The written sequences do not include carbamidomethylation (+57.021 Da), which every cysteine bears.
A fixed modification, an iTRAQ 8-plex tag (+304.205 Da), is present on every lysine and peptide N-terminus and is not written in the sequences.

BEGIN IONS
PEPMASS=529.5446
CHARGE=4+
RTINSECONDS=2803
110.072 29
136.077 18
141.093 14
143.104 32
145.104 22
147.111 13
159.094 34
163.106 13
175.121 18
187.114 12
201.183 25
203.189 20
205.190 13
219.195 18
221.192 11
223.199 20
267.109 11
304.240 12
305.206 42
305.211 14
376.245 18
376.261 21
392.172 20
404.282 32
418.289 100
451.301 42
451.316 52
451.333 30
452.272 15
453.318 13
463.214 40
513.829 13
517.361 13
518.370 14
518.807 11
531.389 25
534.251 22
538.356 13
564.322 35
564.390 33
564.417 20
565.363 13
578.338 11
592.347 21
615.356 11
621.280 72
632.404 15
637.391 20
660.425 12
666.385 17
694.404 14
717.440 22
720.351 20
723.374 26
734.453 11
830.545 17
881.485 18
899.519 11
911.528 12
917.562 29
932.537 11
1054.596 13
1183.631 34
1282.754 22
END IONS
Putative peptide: LIEGLSHEVIVSAACGR
Posterior probability: 99%
Elemental formula: C84[13C]7H155N26[15N]O28S | Error: +1.5 ppm | Intensity explained: 34% | Cleavages seen: 14 of 16 | Protein match: Regulator of chromosome condensation 2 (RCC2, A0ABI8AE57)
What each peak is:
110.07 immonium H
175.12 y1
392.17 y3
418.29 b1
463.21 y4
518.81 b7-H2O 2+
531.39 b2
534.25 y5
592.35 b8 2+
621.28 y6
660.43 b3
717.44 b4
720.35 y7
830.55 b5
917.56 b6
1282.75 b9

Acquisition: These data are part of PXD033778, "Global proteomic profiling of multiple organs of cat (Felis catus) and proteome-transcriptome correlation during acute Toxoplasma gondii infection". The biological material was derived from Felis catus. The sample: time: 7 days post-infection. Digested with trypsin. The spectra were recorded on TripleTOF 5600.